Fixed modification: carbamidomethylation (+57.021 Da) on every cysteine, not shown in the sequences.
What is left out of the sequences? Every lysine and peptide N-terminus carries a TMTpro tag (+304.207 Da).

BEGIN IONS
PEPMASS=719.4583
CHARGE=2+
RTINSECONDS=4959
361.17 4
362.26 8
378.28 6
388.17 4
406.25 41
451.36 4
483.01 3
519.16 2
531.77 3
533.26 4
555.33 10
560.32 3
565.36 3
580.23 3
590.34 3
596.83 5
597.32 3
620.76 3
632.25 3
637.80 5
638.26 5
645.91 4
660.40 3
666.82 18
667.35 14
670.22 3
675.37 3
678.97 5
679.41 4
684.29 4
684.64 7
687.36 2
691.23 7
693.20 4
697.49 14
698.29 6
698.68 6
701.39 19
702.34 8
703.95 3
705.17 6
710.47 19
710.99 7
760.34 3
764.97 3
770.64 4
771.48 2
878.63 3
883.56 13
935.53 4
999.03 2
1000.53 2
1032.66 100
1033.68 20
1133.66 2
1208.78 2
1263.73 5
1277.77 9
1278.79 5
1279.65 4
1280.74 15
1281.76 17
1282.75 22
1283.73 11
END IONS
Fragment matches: 555.33 is y5; 878.63 is y8; 935.53 is y9; 1032.66 is y10; 406.25 is b1; 560.32 is b3; 770.64 is b5; 883.56 is b6; 1263.73 is b10; 378.28 is a1; 710.47 is p-H2O^2+; 771.48 is b5 iso1; 1033.68 is y10 iso1
Proposed peptides:
1. TPGPLLPLAVR, confident
Precursor mass error: -1.3 ppm | Bond coverage: 6 of 10 | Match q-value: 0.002 | Measured neutral mass: 1436.902 Da

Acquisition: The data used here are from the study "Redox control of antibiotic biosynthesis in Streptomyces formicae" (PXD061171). In terms of species, the sample is from Streptomyces formicae. Recorded for this sample: material: whole-cell biomass; medium: SFM agar; time: 5 days growth. The peptides result from digestion with trypsin. Fragmentation by CID; spectra measured on Orbitrap Eclipse. Fragment tolerance: 0.5 m/z.